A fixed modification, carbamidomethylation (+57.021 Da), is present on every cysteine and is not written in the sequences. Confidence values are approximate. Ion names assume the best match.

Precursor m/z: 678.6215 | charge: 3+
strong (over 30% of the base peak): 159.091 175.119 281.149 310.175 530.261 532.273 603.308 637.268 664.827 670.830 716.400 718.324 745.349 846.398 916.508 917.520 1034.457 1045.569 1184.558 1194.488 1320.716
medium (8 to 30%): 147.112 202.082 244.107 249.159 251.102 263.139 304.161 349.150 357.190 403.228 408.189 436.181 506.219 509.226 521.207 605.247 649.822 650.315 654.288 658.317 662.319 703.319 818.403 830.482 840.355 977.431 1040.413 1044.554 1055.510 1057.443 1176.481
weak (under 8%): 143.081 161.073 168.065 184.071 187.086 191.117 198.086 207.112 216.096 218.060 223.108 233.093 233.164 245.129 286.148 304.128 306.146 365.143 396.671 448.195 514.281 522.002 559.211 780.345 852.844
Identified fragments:
m/z 147.112: y1
m/z 310.175: y2
m/z 530.261: y4
m/z 658.317: y5
m/z 745.349: y6
m/z 846.398: y7
m/z 977.431: y8
m/z 1034.457: y9
m/z 1194.488: y10
m/z 143.081: b2
m/z 306.146: b3
m/z 654.288: b6
m/z 840.355: b7
m/z 509.226: y9-NH3 2+
m/z 1176.481: y10-H2O
m/z 637.268: b6-NH3
m/z 349.150: SNF internal
m/z 365.143: YSN internal
m/z 436.181: AYSN internal
m/z 448.195: NFW internal
m/z 159.091: immonium W
Proposed sequence: AAYSNFWCGMTSQGYYK
Estimated confidence: 0.99
Modifications: only the fixed ones | Molecular formula: C92H124N22O27S2 | Monoisotopic mass: 2032.8448 Da | Explained intensity: 42% | Bond coverage: 12 of 16 | Protein match: Procollagen galactosyltransferase 1 (COLGALT1, Q8NBJ5) | Residues: 196-212 | Organism: Homo sapiens | Observed mass: 2032.843 Da

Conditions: Organism: Homo sapiens. Sample conditions: strain: K562; treatment: none (nuclear proteome); extract: nuclear extract, FASP digest; method: label-free, SAX fractionation; fraction: SAX pH 4. Enzymatic digestion was performed using trypsin. Fragmentation method: HCD.